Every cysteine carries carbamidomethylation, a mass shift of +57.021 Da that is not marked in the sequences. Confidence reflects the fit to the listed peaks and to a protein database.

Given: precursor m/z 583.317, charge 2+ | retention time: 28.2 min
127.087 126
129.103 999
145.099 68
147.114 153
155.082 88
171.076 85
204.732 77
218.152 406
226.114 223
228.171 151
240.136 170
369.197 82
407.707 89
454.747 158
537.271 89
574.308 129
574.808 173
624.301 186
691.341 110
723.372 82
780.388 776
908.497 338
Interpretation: GTVKGVSGFDAK
Match confidence: 0.99
Lower-ranked matches: none found
Modified residues: none; Monoisotopic mass: 1164.6139 Da; Matched intensity: 80%; From protein: Annexin (ANXA5, A0A6J0SQA9); Observed mass: 1164.619 Da
Assigned peaks:
  129.10 y_1-H2O
  147.11 y_1
  218.15 y_2
  228.17 int. VK
  240.14 b_3-H2O
  454.75 y_9^2
  537.27 y_5
  574.31 parent-H2O^2
  574.81 parent-NH3^2
  624.30 y_6
  723.37 y_7
  780.39 y_8
  908.50 y_9

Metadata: The study's record names Anolis carolinensis and Pogona vitticeps. Tissue lysed in urea/thiourea/CHAPSO/DTT at 70 °C, homogenized, reduced, alkylated, SP3 bead cleanup, trypsin/LysC digestion, SPE; nano-LC Ultimate 3000 with Orbitrap Exploris 480 and FAIMS. The proteins underwent trypsin digestion. Fragmentation was carried out by HCD, with Orbitrap Exploris 480 as the instrument.